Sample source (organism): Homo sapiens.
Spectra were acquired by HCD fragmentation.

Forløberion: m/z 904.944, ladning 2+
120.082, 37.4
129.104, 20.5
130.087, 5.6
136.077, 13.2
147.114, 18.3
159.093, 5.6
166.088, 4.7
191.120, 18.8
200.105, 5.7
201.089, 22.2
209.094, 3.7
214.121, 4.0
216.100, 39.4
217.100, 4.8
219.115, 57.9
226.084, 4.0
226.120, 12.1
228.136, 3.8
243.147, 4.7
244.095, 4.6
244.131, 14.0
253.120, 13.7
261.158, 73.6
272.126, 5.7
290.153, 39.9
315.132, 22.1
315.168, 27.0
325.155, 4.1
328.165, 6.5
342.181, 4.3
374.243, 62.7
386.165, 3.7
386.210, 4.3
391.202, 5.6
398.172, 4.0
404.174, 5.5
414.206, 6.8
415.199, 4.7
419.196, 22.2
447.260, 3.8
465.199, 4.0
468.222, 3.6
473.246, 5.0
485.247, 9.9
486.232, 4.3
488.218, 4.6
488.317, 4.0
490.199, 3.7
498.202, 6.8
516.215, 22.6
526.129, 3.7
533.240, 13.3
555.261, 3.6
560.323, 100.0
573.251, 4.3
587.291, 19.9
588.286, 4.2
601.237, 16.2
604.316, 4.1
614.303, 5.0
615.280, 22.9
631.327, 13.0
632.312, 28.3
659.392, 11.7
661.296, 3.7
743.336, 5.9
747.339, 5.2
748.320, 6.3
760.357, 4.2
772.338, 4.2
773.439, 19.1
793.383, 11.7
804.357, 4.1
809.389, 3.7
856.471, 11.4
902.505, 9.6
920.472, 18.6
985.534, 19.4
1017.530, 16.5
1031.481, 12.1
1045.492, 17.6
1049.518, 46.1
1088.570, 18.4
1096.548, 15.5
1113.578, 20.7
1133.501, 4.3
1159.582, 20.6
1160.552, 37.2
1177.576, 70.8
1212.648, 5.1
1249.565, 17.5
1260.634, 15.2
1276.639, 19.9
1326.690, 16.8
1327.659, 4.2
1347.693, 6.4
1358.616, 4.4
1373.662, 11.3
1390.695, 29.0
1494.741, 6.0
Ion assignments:
147.11 y1+ +K
261.16 y2+ +N
374.24 y3+ +L
560.32 y4+ +W
659.39 y5+ +V
773.44 y6+ +N
920.47 y7+ +M[Oxidation]
1049.52 y8+ +E
1177.58 y9+ +Q
1276.64 y10+ +V
1390.70 y11+ +N
219.12 b2+ +FA
290.15 b3+ +A
419.20 b4+ +E
533.24 b5+ +N
632.31 b6+ +V
1249.57 b11+
129.10 y1-H2O+
130.09 y1-NH3+
243.15 y2-H2O+
244.13 y2-NH3+
856.47 y7-CH4SO+
1113.58 y9-CH4SO+
1160.55 y9-NH3+
1212.65 y10-CH4SO+
1326.69 y11-CH4SO+
1373.66 y11-NH3+
516.22 b5-NH3+
614.30 b6-H2O+
615.28 b6-NH3+
743.34 b7-NH3+
191.12 a2+
391.20 a4+
604.32 a6+
201.09 AE internal
214.12 NV internal
216.10 EN-CO internal
226.08 EN-H2O internal
228.14 VQ internal
244.10 EN internal
272.13 AAE internal
315.13 AEN internal
342.18 NVQ internal
490.20 EM[Oxidation]NV internal
120.08 imm(F)
159.09 imm(W)
217.10 EN-CO internal M+1
First choice: FAAENVQEM[Oxidation]NVWLNK
Estimated confidence: 0.99
Modifications: oxidation on M9
Monoisotopic mass: 1807.8563 Da
Explained intensity: 70%
Cleavages seen: 13 of 14